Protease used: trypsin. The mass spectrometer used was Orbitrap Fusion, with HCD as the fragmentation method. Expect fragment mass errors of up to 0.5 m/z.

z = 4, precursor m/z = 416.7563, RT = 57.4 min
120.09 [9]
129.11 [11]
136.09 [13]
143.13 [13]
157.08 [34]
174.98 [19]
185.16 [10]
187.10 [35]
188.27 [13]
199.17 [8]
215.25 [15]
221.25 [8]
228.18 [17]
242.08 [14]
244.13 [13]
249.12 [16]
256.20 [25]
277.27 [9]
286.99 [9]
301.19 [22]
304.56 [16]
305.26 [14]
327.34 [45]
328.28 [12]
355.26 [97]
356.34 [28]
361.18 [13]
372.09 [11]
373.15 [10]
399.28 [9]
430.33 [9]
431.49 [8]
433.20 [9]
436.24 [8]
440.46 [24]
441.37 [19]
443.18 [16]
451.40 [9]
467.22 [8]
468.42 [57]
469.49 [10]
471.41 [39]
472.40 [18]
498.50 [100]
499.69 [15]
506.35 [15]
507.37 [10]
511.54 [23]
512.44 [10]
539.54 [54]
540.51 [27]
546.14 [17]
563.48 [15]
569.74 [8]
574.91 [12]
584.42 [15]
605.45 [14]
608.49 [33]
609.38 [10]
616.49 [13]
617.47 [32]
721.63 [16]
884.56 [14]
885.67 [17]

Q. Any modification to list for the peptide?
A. No reportable modification.

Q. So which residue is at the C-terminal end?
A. Lysine, symbol K.

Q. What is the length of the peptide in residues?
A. It has 15 residues.

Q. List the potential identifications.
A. {"RVVIALQYIHGIGPK": "99%"}

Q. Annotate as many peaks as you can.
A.
* 244.13 = y2
* 301.19 = y3
* 471.41 = y5
* 608.49 = y6
* 721.63 = y7
* 884.56 = y8
* 443.18 = y8++
* 563.48 = y10++
* 256.20 = b2
* 355.26 = b3
* 468.42 = b4
* 539.54 = b5
* 451.40 = b4-NH3
* 228.18 = a2
* 327.34 = a3
* 136.09 = imm(Y)
* 356.34 = b3 13C
* 469.49 = b4 13C
* 609.38 = y6 13C

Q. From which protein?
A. Small ribosomal subunit protein uS13 (rpsM, A9W4R8), residues 14 to 28.